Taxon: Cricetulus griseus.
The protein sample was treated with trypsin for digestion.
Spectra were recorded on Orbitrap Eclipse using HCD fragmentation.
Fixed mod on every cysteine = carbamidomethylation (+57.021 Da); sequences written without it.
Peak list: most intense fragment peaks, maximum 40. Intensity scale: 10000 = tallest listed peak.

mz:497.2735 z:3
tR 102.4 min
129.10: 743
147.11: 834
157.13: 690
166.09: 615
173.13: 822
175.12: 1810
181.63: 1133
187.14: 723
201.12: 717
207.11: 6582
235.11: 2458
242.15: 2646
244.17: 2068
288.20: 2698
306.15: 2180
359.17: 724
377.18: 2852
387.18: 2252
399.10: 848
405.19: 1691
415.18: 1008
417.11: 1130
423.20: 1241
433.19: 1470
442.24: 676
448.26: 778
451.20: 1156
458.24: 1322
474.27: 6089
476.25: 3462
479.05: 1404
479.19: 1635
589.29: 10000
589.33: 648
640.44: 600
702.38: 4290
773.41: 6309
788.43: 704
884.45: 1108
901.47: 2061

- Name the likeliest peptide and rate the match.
  * SFAAVIQALDGEIR: very strong, 99%

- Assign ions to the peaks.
  y(5) (589.29), a(2) (207.11), y(7) (773.41), y(4) (474.27), y(6) (702.38), b(5) (476.25), b(4) (377.18), y(2) (288.20), int IQ (242.15), b(2) (235.11), b(3) (306.15), y(8) (901.47), y(1) (175.12), b(5)-H2O (458.24), y(8)-NH3 (884.45), a(5) (448.26), b(4)-H2O (359.17), b(8) (788.43), y(8)-H2O++ (442.24), b(6) (589.33)

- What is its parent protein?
  Squalene synthase (Fdft1, G3H0L7), residues 53 to 66; it is shared, with other genes numbering 1.

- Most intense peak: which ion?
  Identity of m/z 589.29: y(5) - the last 5 residues (DGEIR), charge 1+.

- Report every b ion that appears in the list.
  b2, b3, b4, b5, b6 and b8.